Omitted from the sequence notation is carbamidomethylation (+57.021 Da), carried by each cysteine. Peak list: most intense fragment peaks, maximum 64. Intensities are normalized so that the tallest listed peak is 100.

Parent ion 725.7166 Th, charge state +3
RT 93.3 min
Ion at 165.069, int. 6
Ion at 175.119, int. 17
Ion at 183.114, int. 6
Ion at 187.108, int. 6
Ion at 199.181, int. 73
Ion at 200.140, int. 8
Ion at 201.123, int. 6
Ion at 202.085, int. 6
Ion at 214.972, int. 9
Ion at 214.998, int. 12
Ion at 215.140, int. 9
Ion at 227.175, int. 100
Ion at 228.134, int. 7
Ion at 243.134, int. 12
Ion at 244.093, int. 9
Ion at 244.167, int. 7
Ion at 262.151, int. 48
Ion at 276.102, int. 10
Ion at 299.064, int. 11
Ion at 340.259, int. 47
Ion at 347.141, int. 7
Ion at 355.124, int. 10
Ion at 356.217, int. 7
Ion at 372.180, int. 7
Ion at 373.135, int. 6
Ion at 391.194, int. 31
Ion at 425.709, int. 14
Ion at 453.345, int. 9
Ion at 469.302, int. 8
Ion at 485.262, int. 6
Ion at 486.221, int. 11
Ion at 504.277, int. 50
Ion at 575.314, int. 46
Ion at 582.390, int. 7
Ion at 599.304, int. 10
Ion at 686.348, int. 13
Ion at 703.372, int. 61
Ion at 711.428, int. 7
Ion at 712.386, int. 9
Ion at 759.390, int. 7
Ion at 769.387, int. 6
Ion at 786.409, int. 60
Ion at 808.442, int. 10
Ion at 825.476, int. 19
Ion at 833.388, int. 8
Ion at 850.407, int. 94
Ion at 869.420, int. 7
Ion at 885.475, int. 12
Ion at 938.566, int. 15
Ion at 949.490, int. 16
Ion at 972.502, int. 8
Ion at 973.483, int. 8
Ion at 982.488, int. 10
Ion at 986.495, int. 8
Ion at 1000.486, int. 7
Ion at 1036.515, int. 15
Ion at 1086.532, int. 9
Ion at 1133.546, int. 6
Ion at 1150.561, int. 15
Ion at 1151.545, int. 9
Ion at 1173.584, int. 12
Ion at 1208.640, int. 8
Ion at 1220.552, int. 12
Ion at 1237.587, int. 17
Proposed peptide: LLLLEENLSNSVM[Oxidation]QALESR 99%
Formula: C92H159N25O33S
Calculated monoisotopic mass: 2174.1253 Da
Precursor mass error: +1.2 ppm
Share of listed intensity explained: 86%
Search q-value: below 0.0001
Precursor neutral mass: 2174.128 Da
Peak annotations: 227.18 [b2] | 850.41 [y7] | 199.18 [a2] | 703.37 [y6] | 786.41 [y7-CH4SO] | 504.28 [y4] | 262.15 [y2] | 340.26 [b3] | 575.31 [y5] | 391.19 [y3] | 825.48 [b7] | 175.12 [y1] | 1237.59 [y11] | 949.49 [y8] | 1036.52 [y9] | 1150.56 [y10] | 938.57 [b8] | 425.71 [y7^2+] | 686.35 [y6-NH3] | 243.13 [internal LE] | 1173.58 [y11-CH4SO] | 1220.55 [y11-NH3] | 885.48 [y8-CH4SO] | 486.22 [internal LEEN] | 355.12 [internal EEN-H2O] | 808.44 [b7-NH3] | 276.10 [internal M[Oxidation]Q] | 244.09 [internal EN] | 215.14 [internal LE-CO] | 453.35 [b4] | 833.39 [y7-NH3] | 200.14 [internal NL-CO] | 1208.64 [b11-H2O] | 469.30 [internal LLLE] | 228.13 [internal NL] | 356.22 [internal LLE] | 582.39 [b5] | 347.14 [internal M[Oxidation]QA] | 711.43 [b6] | 372.18 [internal LEE] | 373.14 [internal EEN] | 485.26 [internal LLEE] | 201.12 [internal LS] | 187.11 [internal SV] | 183.11 [internal LS-H2O]

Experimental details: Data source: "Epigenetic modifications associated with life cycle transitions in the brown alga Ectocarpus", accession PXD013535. Sample from Ectocarpus siliculosus. Experimental condition: strain: Ec32; material: histones from isolated nuclei; extract: acid-extracted histones, SDS-PAGE gel band, protease digest. The digest was prepared with trypsin. Instrument = Q Exactive HF-X; fragmentation = HCD.